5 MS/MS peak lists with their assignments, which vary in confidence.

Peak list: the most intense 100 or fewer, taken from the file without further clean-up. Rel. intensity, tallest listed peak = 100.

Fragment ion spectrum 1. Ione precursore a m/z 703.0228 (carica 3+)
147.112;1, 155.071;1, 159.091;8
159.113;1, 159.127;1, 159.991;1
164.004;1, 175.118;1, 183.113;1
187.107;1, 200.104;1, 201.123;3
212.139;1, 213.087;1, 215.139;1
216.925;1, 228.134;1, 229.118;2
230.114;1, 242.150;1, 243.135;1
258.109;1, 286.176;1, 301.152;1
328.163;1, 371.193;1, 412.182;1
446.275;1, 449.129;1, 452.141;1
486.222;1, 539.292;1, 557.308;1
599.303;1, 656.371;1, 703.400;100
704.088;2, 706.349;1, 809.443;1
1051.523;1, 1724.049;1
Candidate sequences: no reliable match
Neutral mass: 2106.047 Da

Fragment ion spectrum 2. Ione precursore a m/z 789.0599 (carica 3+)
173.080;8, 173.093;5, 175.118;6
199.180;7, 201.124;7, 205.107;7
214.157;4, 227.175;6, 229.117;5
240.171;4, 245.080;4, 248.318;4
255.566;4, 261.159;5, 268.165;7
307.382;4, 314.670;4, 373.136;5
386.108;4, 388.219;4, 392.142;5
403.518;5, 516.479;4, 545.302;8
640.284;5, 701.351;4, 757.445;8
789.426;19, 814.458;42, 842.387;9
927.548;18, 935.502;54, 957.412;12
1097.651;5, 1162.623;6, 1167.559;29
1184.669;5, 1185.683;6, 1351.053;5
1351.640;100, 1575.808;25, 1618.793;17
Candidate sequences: no reliable match
Neutral mass: 2364.158 Da

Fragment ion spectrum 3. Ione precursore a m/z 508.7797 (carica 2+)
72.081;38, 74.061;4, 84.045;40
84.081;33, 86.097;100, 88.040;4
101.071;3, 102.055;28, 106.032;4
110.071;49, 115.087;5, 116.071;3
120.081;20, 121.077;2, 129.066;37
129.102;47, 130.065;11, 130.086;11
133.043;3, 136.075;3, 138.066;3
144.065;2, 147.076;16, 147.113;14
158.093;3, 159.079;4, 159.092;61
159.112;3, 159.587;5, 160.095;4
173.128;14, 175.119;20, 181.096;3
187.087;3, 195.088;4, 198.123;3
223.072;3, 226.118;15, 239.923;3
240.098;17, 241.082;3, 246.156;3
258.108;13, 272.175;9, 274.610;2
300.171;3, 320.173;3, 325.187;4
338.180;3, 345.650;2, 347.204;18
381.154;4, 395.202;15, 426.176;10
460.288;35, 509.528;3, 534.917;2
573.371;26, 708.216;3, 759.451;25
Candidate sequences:
* EQWILTAR: 0.95
Calculated mass: 1015.5451 Da
Precursor error: -0.2 ppm
Neutral mass: 1015.545 Da
Peak annotations: 175.119 y1+, 246.156 y2+, 347.204 y3+, 460.288 y4+, 573.371 y5+, 759.451 y6+, 258.108 b2+, 158.093 y1-NH3+, 240.098 b2-H2O+, 241.082 b2-NH3+, 426.176 b3-H2O+, 102.055 a1+, 272.175 internal WI-CO, 300.171 internal WI, 74.061 imm(T), 84.045 imm(E-H2O), 86.097 imm(L/I), 101.071 imm(Q), 159.092 imm(W), 160.095 imm(W) iso1

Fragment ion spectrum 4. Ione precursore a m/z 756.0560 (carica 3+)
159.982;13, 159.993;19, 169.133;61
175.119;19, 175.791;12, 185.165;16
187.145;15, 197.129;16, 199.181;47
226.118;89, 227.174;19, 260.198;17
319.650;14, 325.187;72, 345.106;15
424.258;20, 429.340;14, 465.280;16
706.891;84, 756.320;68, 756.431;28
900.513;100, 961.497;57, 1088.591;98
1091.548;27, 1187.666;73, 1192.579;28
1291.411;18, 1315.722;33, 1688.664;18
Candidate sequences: unidentified
Neutral mass: 2265.146 Da

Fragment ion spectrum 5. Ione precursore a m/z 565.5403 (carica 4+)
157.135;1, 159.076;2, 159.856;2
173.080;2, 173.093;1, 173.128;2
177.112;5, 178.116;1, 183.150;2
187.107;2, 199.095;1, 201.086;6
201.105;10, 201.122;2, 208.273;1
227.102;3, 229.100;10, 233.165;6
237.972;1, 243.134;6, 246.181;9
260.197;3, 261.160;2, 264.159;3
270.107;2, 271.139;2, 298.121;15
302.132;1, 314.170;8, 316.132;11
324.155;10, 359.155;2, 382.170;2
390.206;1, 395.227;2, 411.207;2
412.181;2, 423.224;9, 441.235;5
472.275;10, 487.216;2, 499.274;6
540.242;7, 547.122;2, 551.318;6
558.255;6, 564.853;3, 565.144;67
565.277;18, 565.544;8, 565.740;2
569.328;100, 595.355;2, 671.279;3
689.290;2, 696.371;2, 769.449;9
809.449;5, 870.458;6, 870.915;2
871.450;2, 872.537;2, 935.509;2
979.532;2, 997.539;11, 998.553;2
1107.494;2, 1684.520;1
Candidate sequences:
* GTEAAGAMFLEAIPMSIPPEVK: 0.90
Calculated mass: 2258.1327 Da
Precursor error: -0.3 ppm
Neutral mass: 2258.132 Da
Peak annotations: 246.181 y2+, 472.275 y4+, 569.328 y5+, 769.449 y7+, 997.539 y9+, 499.274 y9++, 159.076 b2+, 359.155 b4+, 487.216 b6+, 558.255 b7+, 689.290 b8+, 551.318 y5-H2O+, 979.532 y9-H2O+, 270.107 b3-H2O+, 412.181 b5-H2O+, 540.242 b7-H2O+, 671.279 b8-H2O+, 565.544 precursor++++, 173.093 internal EA-CO, 173.128 internal SI-CO, 201.086 internal EA, 201.105 internal PM-CO, 201.122 internal SI, 227.102 internal PE, 229.100 internal PM, 233.165 internal FL-CO, 243.134 internal LE, 261.160 internal FL, 271.139 internal AAGA, 298.121 internal PMS-H2O, 302.132 internal TEA, 314.170 internal LEA, 316.132 internal PMS, 324.155 internal PPE, 395.227 internal SIPP, 423.224 internal PPEV

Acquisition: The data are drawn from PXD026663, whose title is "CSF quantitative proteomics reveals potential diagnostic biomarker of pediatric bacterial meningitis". Sampled organism(s): Homo sapiens. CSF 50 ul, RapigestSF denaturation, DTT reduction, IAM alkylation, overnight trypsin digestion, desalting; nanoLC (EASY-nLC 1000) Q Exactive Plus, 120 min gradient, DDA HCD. Cleavage enzyme: trypsin. The software merged each recognised isotope cluster into one peak at charge 1.